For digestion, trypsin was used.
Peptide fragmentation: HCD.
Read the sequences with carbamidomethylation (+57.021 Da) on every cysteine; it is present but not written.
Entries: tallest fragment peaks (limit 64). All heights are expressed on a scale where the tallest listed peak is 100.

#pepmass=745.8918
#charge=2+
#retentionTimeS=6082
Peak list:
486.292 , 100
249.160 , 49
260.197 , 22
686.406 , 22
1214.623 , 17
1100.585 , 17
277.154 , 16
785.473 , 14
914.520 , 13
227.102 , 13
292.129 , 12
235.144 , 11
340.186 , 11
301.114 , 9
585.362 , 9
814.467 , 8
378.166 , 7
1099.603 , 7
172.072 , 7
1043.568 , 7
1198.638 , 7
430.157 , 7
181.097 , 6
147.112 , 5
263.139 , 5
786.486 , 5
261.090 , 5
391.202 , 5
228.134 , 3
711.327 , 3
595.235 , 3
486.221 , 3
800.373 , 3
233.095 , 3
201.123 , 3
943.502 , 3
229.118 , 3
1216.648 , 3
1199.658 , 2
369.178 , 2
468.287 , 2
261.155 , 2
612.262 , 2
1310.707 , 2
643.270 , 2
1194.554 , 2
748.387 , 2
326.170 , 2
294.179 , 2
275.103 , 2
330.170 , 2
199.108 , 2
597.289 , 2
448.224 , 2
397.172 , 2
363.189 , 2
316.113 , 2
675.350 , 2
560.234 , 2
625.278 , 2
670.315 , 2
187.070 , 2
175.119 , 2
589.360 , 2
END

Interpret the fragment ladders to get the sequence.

Taking the precursor at m/z 745.8918 with its charge of 2+, we get a neutral mass of 1489.769 Da.

From the C-terminus, the y series, with water plus one proton (19.018) as its origin:
y1 147.112: +128.094 = K
y2 260.197: +113.085 = L/I
y4 486.292: +226.095 = possibly E + P (order not shown)
y5 585.362: +99.070 = V
y6 686.406: +101.044 = T
y7 785.473: +99.067 = V
y8 914.520: +129.047 = E
y9 1043.568: +129.048 = E
y10 1100.585: +57.017 = G
y11 1214.623: +114.038 = N
From the last y ion to the intact peptide (MH+): 276.15 = possibly L/I + Y (order not shown)

The b ions, taken from the N-terminus, build up from a proton (1.007):
b2 277.154: +276.147 = possibly L/I + Y (order not shown)
b3 391.202: +114.048 = N
b4 448.224: +57.022 = G

From these steps alone: <gap 276.147>NGEEVTV<gap 226.095>LK. I and L are not distinguished.

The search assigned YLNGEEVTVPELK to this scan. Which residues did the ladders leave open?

The gap of 276.147 is YL, calculated 276.147.
The gap of 226.095 is PE, calculated 226.095.
The whole peptide comes to 1489.766 Da, against 1489.769 measured.

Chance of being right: 0.99
Assigned peaks: y(4) at 486.292 | a(2) at 249.160 | y(2) at 260.197 | y(6) at 686.406 | y(11) at 1214.623 | y(10) at 1100.585 | b(2) at 277.154 | y(7) at 785.473 | y(8) at 914.520 | int. PE at 227.102 | int. PEL at 340.186 | int. NGE at 301.114 | y(5) at 585.362 | int. NG at 172.072 | y(9) at 1043.568 | int. NGEE at 430.157 | y(1) at 147.112 | b(3) at 391.202 | int. LN at 228.134 | int. VT at 201.123 | int. EV at 229.118 | y(4)-H2O at 468.287 | y(12)-NH3 at 1310.707 | int. VPE at 326.170 | int. PE-CO at 199.108 | b(4) at 448.224 | int. GEE at 316.113 | b(5)-NH3 at 560.234 | int. GE at 187.070